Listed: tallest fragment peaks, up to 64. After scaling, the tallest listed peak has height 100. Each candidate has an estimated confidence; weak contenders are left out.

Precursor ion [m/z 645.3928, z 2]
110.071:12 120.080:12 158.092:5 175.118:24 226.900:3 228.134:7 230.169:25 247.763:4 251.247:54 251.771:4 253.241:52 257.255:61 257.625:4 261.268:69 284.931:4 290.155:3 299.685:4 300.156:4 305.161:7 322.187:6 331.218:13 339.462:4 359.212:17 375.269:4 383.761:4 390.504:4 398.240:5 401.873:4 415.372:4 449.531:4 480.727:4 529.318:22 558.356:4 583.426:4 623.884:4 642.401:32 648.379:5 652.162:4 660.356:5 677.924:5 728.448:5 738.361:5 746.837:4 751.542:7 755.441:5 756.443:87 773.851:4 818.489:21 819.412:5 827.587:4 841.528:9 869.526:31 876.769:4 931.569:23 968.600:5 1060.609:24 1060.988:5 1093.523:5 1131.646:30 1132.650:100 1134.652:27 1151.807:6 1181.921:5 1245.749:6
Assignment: (tmt)-ELGLNIVFR 0.99
Mods: a TMT 6/10/11-plex tag on the N-terminus
Chemical formula: C57[13C]4H101N14[15N]O15
Monoisotopic mass: 1288.7706 Da
Cleavages seen: 8 of 8
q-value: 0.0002
Protein match: Cellular retinoic acid-binding protein 2 (MGAL_10B058514, A0A8B6GYX2)
Position in protein: 28-36
Organism: Mytilus galloprovincialis
Order taken from the database: none
Ion assignments:
120.080: Imm-F
158.092: y1-NH3
175.118: y1
230.169: tag ion
305.161: y2-NH3
322.187: y2
331.218: a1
359.212: b1
398.240: LGLN internal
529.318: b3
642.401: b4
648.379: y5
728.448: a5
756.443: b5
818.489: y7
841.528: a6
869.526: b6
931.569: y8
968.600: b7

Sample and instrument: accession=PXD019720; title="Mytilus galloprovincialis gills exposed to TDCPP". Sample origin: Mytilus galloprovincialis. Experimental condition: run type: fraction series; material: gills; mixed conditions: control, solvent control (acetone) and TDCPP 10 µg/L at 7 and 28 days; extract: high pH reversed-phase peptide fraction; fraction: fraction 7. For digestion, trypsin was used. The spectra were recorded on LTQ Orbitrap Elite.